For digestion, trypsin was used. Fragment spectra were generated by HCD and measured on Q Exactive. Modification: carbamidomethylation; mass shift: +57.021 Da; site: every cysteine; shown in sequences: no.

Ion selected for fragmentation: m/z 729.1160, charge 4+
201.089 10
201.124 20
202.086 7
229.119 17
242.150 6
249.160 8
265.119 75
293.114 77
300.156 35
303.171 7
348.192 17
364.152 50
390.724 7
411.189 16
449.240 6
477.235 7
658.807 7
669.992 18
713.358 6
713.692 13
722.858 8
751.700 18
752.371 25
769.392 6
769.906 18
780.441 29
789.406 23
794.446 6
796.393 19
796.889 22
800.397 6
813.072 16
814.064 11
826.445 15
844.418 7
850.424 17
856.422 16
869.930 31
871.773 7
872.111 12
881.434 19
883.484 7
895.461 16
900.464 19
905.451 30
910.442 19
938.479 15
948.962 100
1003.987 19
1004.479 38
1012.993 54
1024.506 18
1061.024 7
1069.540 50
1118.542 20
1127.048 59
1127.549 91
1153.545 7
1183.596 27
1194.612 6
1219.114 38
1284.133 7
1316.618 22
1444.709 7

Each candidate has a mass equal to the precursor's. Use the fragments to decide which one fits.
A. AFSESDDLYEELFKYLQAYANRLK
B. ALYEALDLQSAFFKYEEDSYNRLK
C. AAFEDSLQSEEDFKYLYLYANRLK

Candidate B.

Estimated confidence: almost certain
Interpreted peaks: y15++ 948.962; y18++ iso1 1127.549; YE internal 293.114; YE-CO internal 265.119; y18++ 1127.048; y16++ 1012.993; y17++ 1069.540; YEA internal 364.152; y16-NH3++ 1004.479; y20++ 1219.114; ALD internal 300.156; y13++ 869.930; y14++ 905.451; y6 780.441; y19++ 1183.596; y19+++ 789.406; y12++ iso1 796.889; y10 1316.618; LD-CO internal 201.124; y18-NH3++ 1118.542; y16-H2O++ 1003.987; y12++ 796.393; y22+++ 910.442; y8 1024.506; y18+++ 751.700; b3 348.192; LD internal 229.119; y20+++ 813.072; y7 895.461; y17+++ iso1 713.692; EA internal 201.089; y11++ 722.858; y10++ 658.807; y11 1444.709; y9 1153.545; y17-NH3++ 1061.024; b4 477.235; y6++ 390.724; LQ internal 242.150; y17+++ 713.358; a4 449.240